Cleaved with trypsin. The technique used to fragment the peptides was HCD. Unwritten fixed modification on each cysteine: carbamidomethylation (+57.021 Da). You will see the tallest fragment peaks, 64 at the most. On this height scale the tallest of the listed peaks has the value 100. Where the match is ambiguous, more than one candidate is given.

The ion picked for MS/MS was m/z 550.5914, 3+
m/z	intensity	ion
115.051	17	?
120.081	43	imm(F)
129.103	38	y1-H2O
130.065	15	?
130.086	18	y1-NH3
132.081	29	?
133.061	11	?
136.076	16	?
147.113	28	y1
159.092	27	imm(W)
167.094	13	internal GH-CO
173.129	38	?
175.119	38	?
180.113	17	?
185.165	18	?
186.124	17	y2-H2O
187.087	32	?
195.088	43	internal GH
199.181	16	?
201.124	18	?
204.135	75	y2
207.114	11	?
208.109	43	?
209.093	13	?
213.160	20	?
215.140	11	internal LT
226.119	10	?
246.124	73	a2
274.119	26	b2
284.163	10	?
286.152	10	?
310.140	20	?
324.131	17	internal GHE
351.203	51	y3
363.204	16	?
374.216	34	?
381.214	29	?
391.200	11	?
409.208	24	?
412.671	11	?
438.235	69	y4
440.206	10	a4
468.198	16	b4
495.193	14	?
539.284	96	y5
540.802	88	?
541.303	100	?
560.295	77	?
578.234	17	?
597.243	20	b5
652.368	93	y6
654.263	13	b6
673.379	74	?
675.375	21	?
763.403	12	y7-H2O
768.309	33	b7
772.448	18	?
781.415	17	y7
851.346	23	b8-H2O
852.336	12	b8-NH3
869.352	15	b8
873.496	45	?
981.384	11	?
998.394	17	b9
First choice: SWGHEGNTELTSFGK (99%)
Mods: none
Molecular formula: C72H104N20O25
Theoretical neutral mass: 1648.7481 Da
Error: +2.6 ppm
Explained intensity: 48%
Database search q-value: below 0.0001
Measured neutral mass: 1648.752 Da
Residues whose order the peaks leave open: S1-W2, G3-H4
Further peaks fit a co-eluting peptide: QPTVLWAQR (2+), giving 175.119 [y1] | 226.119 [b2] | 374.216 [y3] | 560.295 [y4] | 673.379 [y5] | 772.448 [y6] | 873.496 [y7]